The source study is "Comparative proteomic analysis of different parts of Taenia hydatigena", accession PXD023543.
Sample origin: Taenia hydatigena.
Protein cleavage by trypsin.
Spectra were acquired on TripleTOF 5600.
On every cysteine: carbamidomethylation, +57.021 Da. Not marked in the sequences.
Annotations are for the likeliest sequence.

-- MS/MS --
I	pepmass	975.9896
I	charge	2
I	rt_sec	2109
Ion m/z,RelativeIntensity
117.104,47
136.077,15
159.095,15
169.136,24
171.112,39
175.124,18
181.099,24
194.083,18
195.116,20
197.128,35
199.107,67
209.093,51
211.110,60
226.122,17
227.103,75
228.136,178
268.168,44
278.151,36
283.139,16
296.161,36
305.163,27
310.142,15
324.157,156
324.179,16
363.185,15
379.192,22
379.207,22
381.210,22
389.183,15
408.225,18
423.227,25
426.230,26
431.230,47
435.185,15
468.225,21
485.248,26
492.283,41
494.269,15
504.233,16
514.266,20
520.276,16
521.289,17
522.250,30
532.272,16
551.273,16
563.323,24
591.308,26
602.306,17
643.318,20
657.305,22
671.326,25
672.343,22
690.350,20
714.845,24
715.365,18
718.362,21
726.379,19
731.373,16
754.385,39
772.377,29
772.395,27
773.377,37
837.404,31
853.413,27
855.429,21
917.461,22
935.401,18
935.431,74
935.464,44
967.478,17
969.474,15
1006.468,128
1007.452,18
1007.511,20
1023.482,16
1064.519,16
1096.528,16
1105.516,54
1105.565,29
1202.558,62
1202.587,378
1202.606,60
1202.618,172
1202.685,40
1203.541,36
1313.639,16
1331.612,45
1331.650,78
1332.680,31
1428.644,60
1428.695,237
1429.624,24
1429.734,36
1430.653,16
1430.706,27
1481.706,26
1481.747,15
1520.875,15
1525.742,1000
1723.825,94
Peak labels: y3 at 485.25 | y4 at 671.33 | y5 at 772.38 | y6 at 935.43 | y7 at 1006.47 | y8 at 1105.57 | y9 at 1202.61 | y10 at 1331.65 | y11 at 1428.70 | y11++ at 714.85 | y12 at 1525.74 | y14 at 1723.83 | b2 at 228.14 | b4 at 426.23 | y2-NH3 at 305.16 | y3-NH3 at 468.23 | y10-H2O at 1313.64 | y12-H2O++ at 754.39 | y14-H2O++ at 853.41 | y15-H2O++ at 917.46 | b2-NH3 at 211.11 | b4-H2O at 408.23 | b7-H2O at 731.37 | p-NH3++ at 967.48 | internal-VA at 171.11 | internal-PV at 197.13 | internal-PT at 199.11 | internal-PE at 227.10 | internal-PTP-H2O at 278.15 | internal-PTP at 296.16 | internal-PPE at 324.16 | internal-PVAY at 431.23 | internal-PPEPV at 520.28 | internal-PTPPE at 522.25 | internal-PVAYT at 532.27 | internal-PPEPVA at 591.31 | immonium Y at 136.08
Leading candidate: VQPTPPEPVAYTWYFR
How sure: 99%
PTMs: none
Calculated monoisotopic mass: 1949.9676 Da
Intensity explained: 58%
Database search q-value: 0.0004
Neutral mass: 1949.965 Da
Order not shown by the fragments: V1-Q2, P3-T4, Y14-R16